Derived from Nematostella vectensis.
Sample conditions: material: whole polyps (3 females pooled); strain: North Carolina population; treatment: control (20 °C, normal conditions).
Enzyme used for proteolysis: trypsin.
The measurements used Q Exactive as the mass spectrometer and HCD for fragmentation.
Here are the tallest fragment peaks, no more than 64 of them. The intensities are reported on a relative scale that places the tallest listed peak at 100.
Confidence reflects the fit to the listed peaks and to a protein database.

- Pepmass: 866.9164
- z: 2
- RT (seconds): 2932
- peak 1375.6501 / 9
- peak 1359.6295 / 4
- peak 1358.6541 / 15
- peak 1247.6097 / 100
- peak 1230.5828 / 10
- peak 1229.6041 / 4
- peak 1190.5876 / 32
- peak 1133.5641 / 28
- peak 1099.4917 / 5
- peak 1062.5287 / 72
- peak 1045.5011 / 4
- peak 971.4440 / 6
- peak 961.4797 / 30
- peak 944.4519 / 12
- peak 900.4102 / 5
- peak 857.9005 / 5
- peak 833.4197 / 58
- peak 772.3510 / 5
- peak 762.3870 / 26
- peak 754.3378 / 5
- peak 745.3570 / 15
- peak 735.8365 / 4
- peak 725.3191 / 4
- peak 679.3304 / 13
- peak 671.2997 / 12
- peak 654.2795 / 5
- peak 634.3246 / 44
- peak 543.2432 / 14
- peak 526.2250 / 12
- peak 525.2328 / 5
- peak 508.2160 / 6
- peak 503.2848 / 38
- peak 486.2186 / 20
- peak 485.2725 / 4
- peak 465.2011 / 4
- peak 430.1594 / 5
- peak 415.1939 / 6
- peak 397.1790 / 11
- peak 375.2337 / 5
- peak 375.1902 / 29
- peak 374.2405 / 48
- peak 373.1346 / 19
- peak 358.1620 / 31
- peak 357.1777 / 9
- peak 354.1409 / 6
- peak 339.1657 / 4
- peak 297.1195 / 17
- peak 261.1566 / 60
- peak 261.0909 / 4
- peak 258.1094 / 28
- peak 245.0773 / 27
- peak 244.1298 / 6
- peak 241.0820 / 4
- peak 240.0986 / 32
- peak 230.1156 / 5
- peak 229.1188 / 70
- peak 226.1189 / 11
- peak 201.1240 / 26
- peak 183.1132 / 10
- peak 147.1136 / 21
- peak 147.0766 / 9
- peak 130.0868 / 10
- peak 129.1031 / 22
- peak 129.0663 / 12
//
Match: LDEQGGATQAQMELNK - confident, 99%
Molecular formula: C70H117N21O28S
Calculated monoisotopic mass: 1731.8098 Da
Precursor mass error: +4.9 ppm
Explained intensity: 85%
Backbone bonds with an ion: 14 of 15
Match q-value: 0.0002
Source protein: Myosin motor domain-containing protein (NEMVEDRAFT_v1g60683, A7RUF8)
Taxon: Nematostella vectensis
Precursor neutral mass: 1731.818 Da
Marked peaks: 129.0663 int(GA), 129.1031 y1-H2O, 130.0868 y1-NH3, 147.1136 y1, 201.1240 a2, 229.1188 b2, 230.1156 int(TQ), 240.0986 int(EQ-H2O), 244.1298 y2-NH3, 245.0773 int(DE), 258.1094 int(EQ), 261.0909 int(ME), 261.1566 y2, 339.1657 int(ELN-H2O), 357.1777 int(ELN), 358.1620 b3, 373.1346 int(DEQ), 374.2405 y3, 430.1594 int(DEQG), 485.2725 y4-H2O, 486.2186 b4, 503.2848 y4, 525.2328 b5-H2O, 543.2432 b5, 634.3246 y5, 654.2795 b7-NH3, 671.2997 b7, 679.3304 y13-H2O++, 745.3570 y6-NH3, 754.3378 b8-H2O, 762.3870 y6, 772.3510 b8, 833.4197 y7, 900.4102 b9, 944.4519 y8-NH3, 961.4797 y8, 971.4440 b10, 1045.5011 y9-NH3, 1062.5287 y9, 1133.5641 y10, 1190.5876 y11, 1229.6041 y12-H2O, 1230.5828 y12-NH3, 1247.6097 y12